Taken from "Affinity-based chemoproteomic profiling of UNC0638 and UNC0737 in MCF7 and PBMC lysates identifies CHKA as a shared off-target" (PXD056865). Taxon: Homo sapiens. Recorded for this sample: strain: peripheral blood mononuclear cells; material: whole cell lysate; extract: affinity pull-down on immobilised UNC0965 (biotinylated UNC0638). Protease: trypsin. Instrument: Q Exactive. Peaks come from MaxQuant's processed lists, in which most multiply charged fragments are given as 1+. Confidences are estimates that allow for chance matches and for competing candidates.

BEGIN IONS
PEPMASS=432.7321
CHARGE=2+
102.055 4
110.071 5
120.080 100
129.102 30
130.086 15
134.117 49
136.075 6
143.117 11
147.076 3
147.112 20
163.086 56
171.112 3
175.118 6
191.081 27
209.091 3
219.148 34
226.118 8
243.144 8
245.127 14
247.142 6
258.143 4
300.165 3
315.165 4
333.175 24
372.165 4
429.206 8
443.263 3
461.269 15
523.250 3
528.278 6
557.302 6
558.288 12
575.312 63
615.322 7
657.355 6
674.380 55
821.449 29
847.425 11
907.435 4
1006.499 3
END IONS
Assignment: (carb)-FVNKGEK
Conf.: fairly confident, 90%
Not ruled out: none found
PTMs: carbamylation on the N-terminus
Formula: C38H61N11O12
Theoretical neutral mass: 863.4501 Da
Precursor error: -0.5 ppm
Intensity explained: 68%
Species: Homo sapiens
Measured neutral mass: 863.450 Da
Residues whose order the peaks leave open: G5-E6
Ions assigned:
102.06,imm E
120.08,imm F
129.10,y1-H2O
130.09,y1-NH3
147.11,y1
163.09,a1
191.08,b1
243.14,internal NK
258.14,y2-H2O
300.17,internal NKG
315.17,y3-H2O
333.18,y3
429.21,internal NKGE
443.26,y4-H2O
461.27,y4
557.30,y5-H2O
558.29,y5-NH3
575.31,y5
657.36,y6-NH3
674.38,y6